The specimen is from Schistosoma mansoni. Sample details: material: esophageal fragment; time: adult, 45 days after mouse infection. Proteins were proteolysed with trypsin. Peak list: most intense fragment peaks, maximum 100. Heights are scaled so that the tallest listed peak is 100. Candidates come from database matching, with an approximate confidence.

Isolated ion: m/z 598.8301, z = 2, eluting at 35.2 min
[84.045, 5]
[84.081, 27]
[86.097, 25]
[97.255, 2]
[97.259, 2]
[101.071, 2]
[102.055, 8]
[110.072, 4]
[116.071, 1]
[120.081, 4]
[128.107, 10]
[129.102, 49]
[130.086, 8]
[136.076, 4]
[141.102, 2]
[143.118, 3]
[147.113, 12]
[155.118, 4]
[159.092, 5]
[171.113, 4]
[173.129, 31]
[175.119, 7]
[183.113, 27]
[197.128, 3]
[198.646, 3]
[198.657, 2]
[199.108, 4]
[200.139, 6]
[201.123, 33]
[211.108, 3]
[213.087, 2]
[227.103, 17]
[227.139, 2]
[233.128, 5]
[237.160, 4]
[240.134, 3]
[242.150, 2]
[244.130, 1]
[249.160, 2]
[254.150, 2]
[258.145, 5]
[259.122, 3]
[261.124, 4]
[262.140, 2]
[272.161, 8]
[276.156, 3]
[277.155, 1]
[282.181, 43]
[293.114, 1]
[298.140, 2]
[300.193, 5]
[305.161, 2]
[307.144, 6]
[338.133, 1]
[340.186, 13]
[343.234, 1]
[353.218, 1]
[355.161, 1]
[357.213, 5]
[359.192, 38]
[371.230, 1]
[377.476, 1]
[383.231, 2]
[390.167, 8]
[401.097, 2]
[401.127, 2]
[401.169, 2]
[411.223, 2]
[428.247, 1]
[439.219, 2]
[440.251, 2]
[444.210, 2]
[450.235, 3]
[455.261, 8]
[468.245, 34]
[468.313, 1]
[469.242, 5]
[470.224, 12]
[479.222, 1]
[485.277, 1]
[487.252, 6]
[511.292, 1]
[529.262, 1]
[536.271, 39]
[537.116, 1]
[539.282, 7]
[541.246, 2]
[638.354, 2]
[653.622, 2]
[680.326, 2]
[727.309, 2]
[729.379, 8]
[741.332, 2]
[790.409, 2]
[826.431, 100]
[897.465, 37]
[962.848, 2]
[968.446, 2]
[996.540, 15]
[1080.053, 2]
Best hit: VTVAPEIQPDK
How sure: almost certain
Could also be: nothing close
Modifications: none
Intensity explained: 74%
Bond coverage: 8 of 10
Peak assignments: y7 (826.431); y1-H2O (129.102); b3-H2O (282.181); y3 (359.192); y8 (897.465); int PEIQ (468.245); b2 (201.123); a2 (173.129); imm. K-NH3 (84.081); b2-H2O (183.113); imm. L/I (86.097); int PE (227.103); y9 (996.540); int PEI (340.186); y1 (147.113); y4-NH3 (470.224); y6 (729.379); imm. E (102.055); y1-NH3 (130.086); int TVA (272.161); y4 (487.252); imm. E-H2O (84.045); b3 (300.193); y4-H2O (469.242); int PE-CO (199.108); int VA (171.113); int VA-CO (143.118); int IQ (242.150); int APEI (411.223); int APE (298.140); int PD (213.087); int PEIQPD (680.326); imm. Q (101.071); y2 (262.140); int TVA-H2O (254.150); b4-H2O (353.218); b4 (371.230); a4 (343.234); y2-H2O (244.130)